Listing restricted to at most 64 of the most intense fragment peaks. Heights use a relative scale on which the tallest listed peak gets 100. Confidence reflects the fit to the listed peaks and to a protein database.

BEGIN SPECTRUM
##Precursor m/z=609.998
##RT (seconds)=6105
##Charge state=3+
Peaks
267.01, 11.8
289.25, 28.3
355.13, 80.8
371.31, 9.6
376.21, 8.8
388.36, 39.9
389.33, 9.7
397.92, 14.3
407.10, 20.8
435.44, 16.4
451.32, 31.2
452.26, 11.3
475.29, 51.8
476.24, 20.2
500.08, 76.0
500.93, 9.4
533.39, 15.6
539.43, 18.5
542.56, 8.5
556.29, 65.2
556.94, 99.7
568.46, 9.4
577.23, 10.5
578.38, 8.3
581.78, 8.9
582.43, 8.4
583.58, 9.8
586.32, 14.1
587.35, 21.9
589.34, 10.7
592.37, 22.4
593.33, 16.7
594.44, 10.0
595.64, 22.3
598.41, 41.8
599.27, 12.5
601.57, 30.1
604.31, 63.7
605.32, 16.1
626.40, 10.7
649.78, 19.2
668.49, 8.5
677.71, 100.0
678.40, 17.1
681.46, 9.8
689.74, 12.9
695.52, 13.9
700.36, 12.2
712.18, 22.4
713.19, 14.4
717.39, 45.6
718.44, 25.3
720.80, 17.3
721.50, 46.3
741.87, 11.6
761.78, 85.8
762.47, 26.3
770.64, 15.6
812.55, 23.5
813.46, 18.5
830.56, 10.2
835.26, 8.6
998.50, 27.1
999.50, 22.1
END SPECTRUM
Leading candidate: (+304.21)-AYSSVGELLESVNR (99%)
PTMs: a TMTpro tag on the N-terminus
Share of listed intensity explained: 47%
Bond coverage: 10 of 13
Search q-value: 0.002
Measured neutral mass: 1826.972 Da
Peak annotations: 289.25 (y2) | 388.36 (y3) | 475.29 (y4) | 604.31 (y5) | 717.39 (y6) | 830.56 (y7) | 601.57 (y11++) | 376.21 (b1) | 539.43 (b2) | 626.40 (b3) | 812.55 (b5) | 998.50 (b7) | 500.08 (b7++) | 556.29 (b8++) | 677.71 (b10++) | 770.64 (b12++) | 586.32 (y5-H2O) | 700.36 (y6-NH3) | 668.49 (b10-H2O++) | 598.41 (a3) | 389.33 (y3 M+1) | 476.24 (y4 M+1) | 605.32 (y5 M+1) | 718.44 (y6 M+1)

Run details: Sample origin: Rattus norvegicus. Digested with trypsin. Spectra were recorded on Orbitrap Fusion Lumos using CID fragmentation. Fragments were measured at unit resolution, so match them within 0.5 m/z.